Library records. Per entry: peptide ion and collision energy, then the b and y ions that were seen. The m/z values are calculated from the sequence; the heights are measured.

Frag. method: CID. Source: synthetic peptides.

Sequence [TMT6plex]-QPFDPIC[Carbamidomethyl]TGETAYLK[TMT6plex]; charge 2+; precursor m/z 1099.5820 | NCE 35
358.229 : 15 "b1"
376.276 : 6 "y1"
489.360 : 5 "y2"
602.350 : 4 "b3"
652.423 : 7 "y3"
717.377 : 99 "b4"
723.460 : 4 "y4"
741.397 : 4 "y11++"
798.911 : 1 "y12++"
814.430 : 1 "b5"
824.508 : 8 "y5"
920.971 : 14 "y14++"
927.514 : 5 "b6"
953.551 : 2 "y6"
1010.572 : 7 "y7"
1111.620 : 4 "y8"
1188.592 : 2 "b8"
1271.650 : 8 "y9"
1374.656 : 4 "b10"
1475.704 : 1 "b11"
1481.787 : 100 "y11"
1546.741 : 2 "b12"
1596.814 : 3 "y12"
1709.804 : 2 "b13"
1822.888 : 4 "b14"
1840.935 : 20 "y14"

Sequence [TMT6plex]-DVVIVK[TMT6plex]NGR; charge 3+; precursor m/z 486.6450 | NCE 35
175.119 : 17 "y1"
232.140 : 4 "y2"
345.197 : 26 "b1"
346.183 : 7 "y3"
352.224 : 3 "y4++"
401.758 : 7 "y5++"
444.266 : 24 "b2"
458.301 : 20 "y6++"
507.835 : 18 "y7++"
543.334 : 39 "b3"
557.369 : 100 "y8++"
613.897 : 35 "b7++"
642.408 : 66 "b8++"
656.418 : 27 "b4"
703.441 : 4 "y4"
755.486 : 5 "b5"
802.510 : 4 "y5"
915.594 : 2 "y6"

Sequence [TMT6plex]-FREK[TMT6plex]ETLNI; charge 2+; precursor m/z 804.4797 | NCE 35
377.239 : 1 "b1"
510.324 : 3 "b4++"
533.340 : 3 "b2"
574.845 : 15 "b5++"
616.364 : 8 "y8++"
625.369 : 7 "b6++"
662.382 : 5 "b3"
681.911 : 19 "b7++"
738.932 : 100 "b8++"
946.577 : 6 "y6"
1075.620 : 3 "y7"
1148.683 : 1 "b5"
1231.721 : 1 "y8"
1362.815 : 2 "b7"

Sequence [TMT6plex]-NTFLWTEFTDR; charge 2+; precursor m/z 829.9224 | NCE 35
290.146 : 3 "y2"
344.213 : 28 "b1"
391.194 : 4 "y3"
445.261 : 29 "b2"
477.719 : 1 "y7++"
538.262 : 77 "y4"
592.329 : 66 "b3"
667.305 : 13 "y5"
705.413 : 100 "b4"
768.352 : 37 "y6"
891.493 : 54 "b5"
954.432 : 67 "y7"
992.540 : 30 "b6"
1067.516 : 47 "y8"
1121.583 : 71 "b7"
1214.584 : 40 "y9"
1268.651 : 20 "b8"
1315.632 : 38 "y10"
1369.699 : 8 "b9"
1484.726 : 95 "b10"

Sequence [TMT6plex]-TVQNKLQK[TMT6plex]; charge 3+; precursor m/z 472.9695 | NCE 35
309.213 : 2 "y3++"
373.260 : 6 "y4++"
376.276 : 38 "y1"
400.745 : 61 "b5++"
430.286 : 100 "b2"
457.287 : 57 "b6++"
504.334 : 55 "y2"
521.316 : 23 "b7++"
558.345 : 2 "b3"
617.418 : 32 "y3"

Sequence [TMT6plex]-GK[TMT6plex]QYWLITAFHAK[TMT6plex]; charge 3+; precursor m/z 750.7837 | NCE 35
292.690 : 10 "y3++"
366.224 : 3 "y4++"
376.276 : 49 "y1"
386.758 : 4 "b3++"
401.742 : 4 "y5++"
447.313 : 43 "y2"
452.266 : 5 "y6++"
468.289 : 9 "b4++"
508.808 : 4 "y7++"
561.329 : 46 "b5++"
565.350 : 8 "y8++"
584.372 : 49 "y3"
617.871 : 100 "b6++"
644.450 : 6 "b2"
658.390 : 6 "y9++"
674.413 : 58 "b7++"
724.937 : 61 "b8++"
731.440 : 75 "y4"
739.922 : 25 "y10++"
760.456 : 24 "b9++"
772.508 : 5 "b3"
802.477 : 21 "y5"
833.990 : 50 "b10++"
902.519 : 31 "b11++"
903.525 : 37 "y6"
935.571 : 6 "b4"
938.038 : 23 "b12++"
982.580 : 6 "y12++"
1016.609 : 16 "y7"
1121.651 : 4 "b5"
1129.693 : 8 "y8"
1234.735 : 5 "b6"
1315.772 : 1 "y9"
1347.819 : 10 "b7"
1448.867 : 2 "b8"
1519.904 : 2 "b9"
1666.972 : 3 "b10"

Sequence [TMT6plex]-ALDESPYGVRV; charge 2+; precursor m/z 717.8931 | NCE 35
274.187 : 1 "y2"
301.207 : 14 "b1"
414.291 : 9 "b2"
430.277 : 2 "y4"
529.318 : 100 "b3"
593.341 : 1 "y5"
658.361 : 38 "b4"
659.354 : 47 "b10++"
690.393 : 11 "y6"
745.393 : 18 "b5"
777.425 : 46 "y7"
842.446 : 1 "b6"
906.468 : 88 "y8"
1005.509 : 11 "b7"
1021.495 : 15 "y9"
1062.531 : 10 "b8"
1134.579 : 15 "y10"
1161.599 : 8 "b9"

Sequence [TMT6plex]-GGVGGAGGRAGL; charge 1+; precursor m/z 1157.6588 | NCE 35
344.213 : 10 "b2"
416.262 : 3 "y4"
443.282 : 33 "b3"
473.283 : 3 "y5"
500.303 : 23 "b4"
530.305 : 8 "y6"
557.324 : 40 "b5"
601.342 : 10 "y7"
628.362 : 58 "b6"
658.363 : 16 "y8"
685.383 : 30 "b7"
715.385 : 12 "y9"
742.405 : 33 "b8"
814.453 : 11 "y10"
871.474 : 23 "y11"
898.506 : 100 "b9"
969.543 : 22 "b10"
1026.564 : 50 "b11"

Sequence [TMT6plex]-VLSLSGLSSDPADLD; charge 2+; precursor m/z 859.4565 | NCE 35
247.129 : 2 "y2"
329.239 : 9 "b1"
442.323 : 9 "b2"
529.355 : 4 "b3"
530.246 : 44 "y5"
642.439 : 19 "b4"
645.273 : 15 "y6"
729.471 : 28 "b5"
732.305 : 15 "y7"
786.492 : 15 "b6"
819.337 : 78 "y8"
899.576 : 100 "b7"
932.421 : 7 "y9"
986.608 : 17 "b8"
989.442 : 7 "y10"
1073.640 : 19 "b9"
1076.474 : 11 "y11"
1188.667 : 57 "b10"
1189.558 : 52 "y12"
1276.590 : 4 "y13"
1356.757 : 4 "b12"
1471.784 : 7 "b13"

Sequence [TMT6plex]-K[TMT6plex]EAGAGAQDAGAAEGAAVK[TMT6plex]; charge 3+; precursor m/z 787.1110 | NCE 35
358.739 : 4 "b2++"
376.276 : 19 "y1"
422.768 : 2 "b4++"
458.287 : 3 "b5++"
475.344 : 20 "y2"
486.798 : 3 "b6++"
522.316 : 5 "b7++"
546.381 : 28 "y3"
586.345 : 13 "b8++"
587.428 : 3 "b1"
594.825 : 3 "y11++"
617.418 : 13 "y4"
643.859 : 100 "b9++"
658.854 : 1 "y12++"
674.440 : 53 "y5"
679.377 : 31 "b10++"
694.373 : 2 "y13++"
707.888 : 48 "b11++"
716.471 : 3 "b2"
743.407 : 94 "b12++"
758.402 : 1 "y15++"
778.925 : 12 "b13++"
803.482 : 26 "y6"
843.447 : 69 "b14++"
844.529 : 3 "b4"
871.957 : 32 "b15++"
874.520 : 34 "y7"
907.476 : 46 "b16++"
915.566 : 2 "b5"
942.994 : 50 "b17++"
945.557 : 8 "y8"
972.588 : 3 "b6"
992.529 : 26 "b18++"
1002.578 : 18 "y9"
1043.625 : 5 "b7"
1073.615 : 19 "y10"
1171.684 : 3 "b8"
1188.642 : 5 "y11"
1286.710 : 3 "b9"
1357.748 : 2 "b10"
1414.769 : 2 "b11"
1485.806 : 1 "b12"

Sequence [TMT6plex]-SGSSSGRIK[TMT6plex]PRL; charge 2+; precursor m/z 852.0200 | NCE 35
317.202 : 2 "b1"
374.224 : 1 "b2"
385.256 : 2 "y3"
548.288 : 1 "b4"
578.380 : 2 "y8++"
635.320 : 2 "b5"
659.896 : 5 "b9++"
665.412 : 4 "y10++"
692.341 : 2 "b6"
693.923 : 3 "y11++"
708.422 : 5 "b10++"
742.514 : 11 "y4"
786.473 : 100 "b11++"
855.598 : 2 "y5"
961.526 : 1 "b8"
1068.720 : 1 "y7"
1318.784 : 3 "b9"
1386.838 : 1 "y11"
1415.837 : 2 "b10"